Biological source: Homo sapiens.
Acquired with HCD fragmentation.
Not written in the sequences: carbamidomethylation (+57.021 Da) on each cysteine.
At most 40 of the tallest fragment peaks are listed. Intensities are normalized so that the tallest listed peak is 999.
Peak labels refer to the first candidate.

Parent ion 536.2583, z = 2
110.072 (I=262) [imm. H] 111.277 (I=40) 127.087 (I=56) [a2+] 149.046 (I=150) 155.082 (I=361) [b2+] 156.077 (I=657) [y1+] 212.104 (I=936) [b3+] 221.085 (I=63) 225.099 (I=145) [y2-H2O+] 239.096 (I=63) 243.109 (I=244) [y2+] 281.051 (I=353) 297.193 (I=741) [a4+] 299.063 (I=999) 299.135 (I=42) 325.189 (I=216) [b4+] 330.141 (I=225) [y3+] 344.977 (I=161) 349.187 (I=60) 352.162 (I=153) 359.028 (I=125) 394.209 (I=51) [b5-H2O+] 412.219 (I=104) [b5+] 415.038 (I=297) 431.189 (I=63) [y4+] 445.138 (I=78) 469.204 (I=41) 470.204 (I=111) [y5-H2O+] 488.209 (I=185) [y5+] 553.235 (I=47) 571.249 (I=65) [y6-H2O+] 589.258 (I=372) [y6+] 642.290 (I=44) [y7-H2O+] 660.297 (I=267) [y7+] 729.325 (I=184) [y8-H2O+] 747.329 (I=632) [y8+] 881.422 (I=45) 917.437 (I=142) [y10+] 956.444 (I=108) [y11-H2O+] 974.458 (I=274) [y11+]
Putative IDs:
1. PGGLSATGTSSH (confidence 0.99)
PTMs: none
Formula: C43H70N14O18
Precursor neutral mass: 1070.502 Da
Residues whose order the peaks leave open: none